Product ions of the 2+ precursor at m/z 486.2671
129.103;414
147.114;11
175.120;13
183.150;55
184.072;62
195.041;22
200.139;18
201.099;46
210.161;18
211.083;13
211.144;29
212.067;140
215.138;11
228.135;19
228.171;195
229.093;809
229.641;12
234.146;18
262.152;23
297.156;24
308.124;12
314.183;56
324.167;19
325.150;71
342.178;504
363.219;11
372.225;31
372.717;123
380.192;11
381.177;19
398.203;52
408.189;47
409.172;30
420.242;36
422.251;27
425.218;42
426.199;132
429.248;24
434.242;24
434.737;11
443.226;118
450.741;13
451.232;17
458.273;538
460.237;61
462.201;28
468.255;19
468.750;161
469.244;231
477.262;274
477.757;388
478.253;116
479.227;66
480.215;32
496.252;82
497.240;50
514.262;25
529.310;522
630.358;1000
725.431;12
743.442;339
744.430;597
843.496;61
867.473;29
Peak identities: 175.120 is y1; 200.139 is int. NL-CO; 201.099 is a2; 211.083 is b2-H2O; 212.067 is b2-NH3; 215.138 is int. LT; 228.135 is int. NL; 229.093 is b2; 229.641 is y4++; 262.152 is y2; 314.183 is a3; 324.167 is b3-H2O; 325.150 is b3-NH3; 342.178 is b3; 363.219 is y7-H2O++; 372.225 is y7++; 420.242 is y8-H2O++; 425.218 is b4-H2O; 426.199 is b4-NH3; 429.248 is y8++; 443.226 is b4; 458.273 is y4; 477.262 is parent-H2O++; 477.757 is parent-NH3++; 496.252 is b5-H2O; 497.240 is b5-NH3; 514.262 is b5; 529.310 is y5; 630.358 is y6; 725.431 is y7-H2O; 743.442 is y7
Potential peptides: {"NNLTAPVSR": 0.99}
Mods: none
Theoretical neutral mass: 970.5196 Da
Share of listed intensity explained: 67%
Measured neutral mass: 970.520 Da

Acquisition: Recorded for this sample: run type: standard. Spectra were acquired by HCD fragmentation. Origin: chemical peptide synthesis.